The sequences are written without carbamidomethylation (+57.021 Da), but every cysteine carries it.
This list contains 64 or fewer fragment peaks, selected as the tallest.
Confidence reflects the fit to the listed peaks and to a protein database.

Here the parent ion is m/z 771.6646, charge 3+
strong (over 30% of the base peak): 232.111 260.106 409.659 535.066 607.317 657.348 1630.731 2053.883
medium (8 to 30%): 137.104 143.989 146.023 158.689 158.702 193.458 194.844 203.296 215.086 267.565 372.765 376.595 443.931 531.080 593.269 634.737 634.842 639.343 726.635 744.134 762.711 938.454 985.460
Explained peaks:
1630.731	y14
2053.883	y17 +FEM(+15.99)
260.106	b2 +CV
232.111	a2
Rank 1: CVFEM(+15.99)PNENDKLNDMEPSK - about even, 45% / CVFEMPNENDKLNDM(+15.99)EPSK - less likely, 15%

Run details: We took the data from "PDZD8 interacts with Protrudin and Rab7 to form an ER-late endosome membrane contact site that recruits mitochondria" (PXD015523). Sample from Homo sapiens. Cleaved with trypsin. Spectrometer: Q Exactive Plus. Peaks come from MaxQuant's processed lists, in which most multiply charged fragments are given as 1+.